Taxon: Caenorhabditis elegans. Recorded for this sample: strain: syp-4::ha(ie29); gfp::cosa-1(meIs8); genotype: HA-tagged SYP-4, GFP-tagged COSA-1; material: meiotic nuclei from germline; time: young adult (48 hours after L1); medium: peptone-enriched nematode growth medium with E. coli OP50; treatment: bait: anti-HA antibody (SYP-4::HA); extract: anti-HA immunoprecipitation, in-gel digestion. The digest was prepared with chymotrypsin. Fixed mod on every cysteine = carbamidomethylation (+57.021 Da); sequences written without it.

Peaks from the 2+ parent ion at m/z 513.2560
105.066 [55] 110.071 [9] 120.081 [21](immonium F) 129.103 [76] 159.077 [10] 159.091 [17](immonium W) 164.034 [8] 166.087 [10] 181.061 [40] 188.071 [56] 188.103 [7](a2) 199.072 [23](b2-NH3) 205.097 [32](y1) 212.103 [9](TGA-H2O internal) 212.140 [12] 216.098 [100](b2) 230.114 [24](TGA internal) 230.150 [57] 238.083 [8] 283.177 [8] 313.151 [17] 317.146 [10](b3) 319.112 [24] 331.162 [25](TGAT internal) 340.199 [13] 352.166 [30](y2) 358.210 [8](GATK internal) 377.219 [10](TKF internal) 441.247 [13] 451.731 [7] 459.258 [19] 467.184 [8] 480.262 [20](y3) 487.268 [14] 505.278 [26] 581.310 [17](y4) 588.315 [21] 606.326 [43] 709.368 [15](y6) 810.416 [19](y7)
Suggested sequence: SQTGATKFW
Estimated confidence: confident
Chemical formula: C47H68N12O14 | Calculated mass: 1024.4978 Da | Bond coverage: 6 of 8 | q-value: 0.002 | From protein: C-type lectin domain-containing protein (clec-209, G5EBG4) | Protein's organism: Caenorhabditis elegans | Neutral mass: 1024.497 Da | Specificity: one end was not made by the enzyme | Residues whose order the peaks leave open: S1-Q2, G4-A5